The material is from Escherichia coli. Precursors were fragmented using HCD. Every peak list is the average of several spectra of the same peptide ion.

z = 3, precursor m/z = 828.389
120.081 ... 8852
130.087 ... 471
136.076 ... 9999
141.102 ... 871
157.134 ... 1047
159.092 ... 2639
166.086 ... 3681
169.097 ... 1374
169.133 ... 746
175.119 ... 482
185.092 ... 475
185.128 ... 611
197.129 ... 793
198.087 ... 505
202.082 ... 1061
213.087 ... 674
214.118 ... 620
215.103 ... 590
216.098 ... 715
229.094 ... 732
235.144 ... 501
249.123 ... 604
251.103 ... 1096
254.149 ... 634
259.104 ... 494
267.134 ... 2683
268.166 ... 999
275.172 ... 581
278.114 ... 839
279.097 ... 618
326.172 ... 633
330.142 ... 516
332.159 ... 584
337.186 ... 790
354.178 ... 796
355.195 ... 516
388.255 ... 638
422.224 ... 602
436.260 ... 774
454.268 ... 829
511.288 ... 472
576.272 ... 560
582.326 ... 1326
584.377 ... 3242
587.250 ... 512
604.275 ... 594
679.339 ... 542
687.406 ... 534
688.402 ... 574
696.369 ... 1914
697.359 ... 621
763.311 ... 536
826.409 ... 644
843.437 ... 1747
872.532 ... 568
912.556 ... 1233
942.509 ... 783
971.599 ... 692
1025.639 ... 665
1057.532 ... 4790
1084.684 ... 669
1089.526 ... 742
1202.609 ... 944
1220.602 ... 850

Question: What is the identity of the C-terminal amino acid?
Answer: Phenylalanine, F.

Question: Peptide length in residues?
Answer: 22 residues in total.

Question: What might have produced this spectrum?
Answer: APVSVQNFVDYVNSGFYNNTTF
Reliability: 99%

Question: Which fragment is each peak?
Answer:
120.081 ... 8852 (imm F)
130.087 ... 471 (unknown)
136.076 ... 9999 (imm Y)
141.102 ... 871 (a2)
157.134 ... 1047 (unknown)
159.092 ... 2639 (unknown)
166.086 ... 3681 (y1)
169.097 ... 1374 (b2)
169.133 ... 746 (internal PV-CO)
175.119 ... 482 (unknown)
185.092 ... 475 (unknown)
185.128 ... 611 (unknown)
197.129 ... 793 (internal PV)
198.087 ... 505 (internal NT-H2O)
202.082 ... 1061 (internal NS)
213.087 ... 674 (unknown)
214.118 ... 620 (internal VN)
215.103 ... 590 (internal VD)
216.098 ... 715 (internal NT)
229.094 ... 732 (internal NN)
235.144 ... 501 (unknown)
249.123 ... 604 (y2-H2O)
251.103 ... 1096 (internal DY-CO)
254.149 ... 634 (unknown)
259.104 ... 494 (internal NSG)
267.134 ... 2683 (y2)
268.166 ... 999 (b3)
275.172 ... 581 (unknown)
278.114 ... 839 (internal YN)
279.097 ... 618 (internal DY)
326.172 ... 633 (unknown)
330.142 ... 516 (internal NNT)
332.159 ... 584 (unknown)
337.186 ... 790 (b4-H2O)
354.178 ... 796 (unknown)
355.195 ... 516 (b4)
388.255 ... 638 (unknown)
422.224 ... 602 (unknown)
436.260 ... 774 (b5-H2O)
454.268 ... 829 (b5)
511.288 ... 472 (internal PVSVQ)
576.272 ... 560 (unknown)
582.326 ... 1326 (b6)
584.377 ... 3242 (unknown)
587.250 ... 512 (unknown)
604.275 ... 594 (unknown)
679.339 ... 542 (b7-NH3)
687.406 ... 534 (unknown)
688.402 ... 574 (unknown)
696.369 ... 1914 (b7)
697.359 ... 621 (unknown)
763.311 ... 536 (unknown)
826.409 ... 644 (b8-NH3)
843.437 ... 1747 (b8)
872.532 ... 568 (unknown)
912.556 ... 1233 (unknown)
942.509 ... 783 (b9)
971.599 ... 692 (unknown)
1025.639 ... 665 (unknown)
1057.532 ... 4790 (b10)
1084.684 ... 669 (unknown)
1089.526 ... 742 (unknown)
1202.609 ... 944 (unknown)
1220.602 ... 850 (b11)

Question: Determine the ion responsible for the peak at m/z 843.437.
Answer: The m/z 843.437 peak is b8, meaning the first 8 residues (APVSVQNF), charge 1+.

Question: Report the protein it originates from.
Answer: Peptidyl-prolyl cis-trans isomerase A (ppiA, P0AFL3), residues 49 to 70.

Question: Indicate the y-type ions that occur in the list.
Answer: y1 and y2.

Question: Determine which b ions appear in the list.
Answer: b2, b3, b4, b5, b6, b7, b8, b9, b10 and b11.